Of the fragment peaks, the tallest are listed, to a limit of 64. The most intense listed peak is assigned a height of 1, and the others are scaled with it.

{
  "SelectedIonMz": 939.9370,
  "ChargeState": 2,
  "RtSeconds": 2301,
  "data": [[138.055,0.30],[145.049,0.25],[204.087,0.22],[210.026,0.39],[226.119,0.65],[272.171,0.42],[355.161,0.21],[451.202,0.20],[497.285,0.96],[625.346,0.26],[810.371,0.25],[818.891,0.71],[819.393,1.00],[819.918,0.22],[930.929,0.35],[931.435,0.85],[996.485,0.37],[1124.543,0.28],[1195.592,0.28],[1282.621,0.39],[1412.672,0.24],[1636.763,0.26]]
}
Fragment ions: 272.171 -> y2 | 497.285 -> y4 | 625.346 -> y5 | 996.485 -> y8 | 1124.543 -> y9 | 1195.592 -> y10 | 1282.621 -> y11 | 1636.763 -> y14 | 818.891 -> y14++ | 810.371 -> y14-NH3++ | 451.202 -> b4-NH3 | 930.929 -> precursor-H2O++ | 931.435 -> precursor-NH3++ | 226.119 -> internal PQ | 355.161 -> internal PQE | 819.393 -> y14++ iso1
Match: QNPQESAQNQEQPQPR
Confidence: very strong
PTMs: none
Calculated monoisotopic mass: 1877.8616 Da
Precursor error: -1.2 ppm
Explained intensity: 82%
Cleavages seen: 8 of 15
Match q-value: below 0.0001
Residues whose order the peaks leave open: Q1-N2, P3-E5, N9-E11, P13-Q14, P15-R16

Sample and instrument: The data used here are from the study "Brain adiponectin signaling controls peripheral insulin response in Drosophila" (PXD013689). Sample organism: Drosophila melanogaster. Sample details: material: whole larvae lysate; extract: anti-Myc immunoprecipitation. Digest: trypsin. MS/MS acquired on Q Exactive.